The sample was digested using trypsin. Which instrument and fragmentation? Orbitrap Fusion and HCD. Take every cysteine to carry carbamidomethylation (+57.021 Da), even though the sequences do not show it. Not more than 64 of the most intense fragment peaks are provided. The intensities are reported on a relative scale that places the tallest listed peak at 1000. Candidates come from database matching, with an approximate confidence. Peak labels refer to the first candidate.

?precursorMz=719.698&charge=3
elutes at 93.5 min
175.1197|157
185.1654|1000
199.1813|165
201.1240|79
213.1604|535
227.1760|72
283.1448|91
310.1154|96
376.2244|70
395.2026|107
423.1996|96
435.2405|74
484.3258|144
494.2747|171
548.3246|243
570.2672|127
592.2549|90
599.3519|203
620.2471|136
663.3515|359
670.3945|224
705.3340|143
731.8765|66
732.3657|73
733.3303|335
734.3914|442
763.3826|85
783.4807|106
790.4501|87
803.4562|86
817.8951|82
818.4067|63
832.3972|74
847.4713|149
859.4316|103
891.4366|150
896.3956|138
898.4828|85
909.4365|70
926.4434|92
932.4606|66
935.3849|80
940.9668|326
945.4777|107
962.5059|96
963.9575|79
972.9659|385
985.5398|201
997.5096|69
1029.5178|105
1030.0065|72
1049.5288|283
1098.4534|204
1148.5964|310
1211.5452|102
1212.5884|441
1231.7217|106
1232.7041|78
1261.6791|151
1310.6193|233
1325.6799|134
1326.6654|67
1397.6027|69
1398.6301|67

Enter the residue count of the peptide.
The peptide has 18 residues.

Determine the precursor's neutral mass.
2156.072 Da, from (m/z − 1.00728) × 3.

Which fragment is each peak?
175.1197: y1 +R | 435.2405: y3 +M[Oxidation]L | 548.3246: y4 +L | 663.3515: y5 +D | 734.3914: y6 +A | 847.4713: y7 +L | 962.5059: y8 +D | 1049.5288: y9 +S | 1212.5884: y10 +Y | 1325.6799: y11 +L | 731.8765: y12++ +H | 817.8951: y14++ +GD | 891.4366: y15++ +F | 972.9659: y16++ +Y | 1029.5178: y17++ +L | 213.1604: b2 +VL | 376.2244: b3 +Y | 832.3972: b7 | 945.4777: b8 +L | 1310.6193: b11 +YSD | 484.3258: y4-CH4SO | 599.3519: y5-CH4SO | 670.3945: y6-CH4SO | 783.4807: y7-CH4SO | 985.5398: y9-CH4SO | 1148.5964: y10-CH4SO | 1261.6791: y11-CH4SO | 859.4316: y15-CH4SO++ | 940.9668: y16-CH4SO++ | 963.9575: y16-H2O++ | 997.5096: y17-CH4SO++ | 926.4434: b16-H2O++ | 185.1654: a2 | 310.1154: int(GDH) | 423.1996: int(GDHL)

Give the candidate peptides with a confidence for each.
1) VLYFGDHLYSDLADLM[Oxidation]LR	99%

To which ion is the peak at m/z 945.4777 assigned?
You are looking at b8 at m/z 945.4777, which corresponds to the first 8 residues (VLYFGDHL), charge 1+.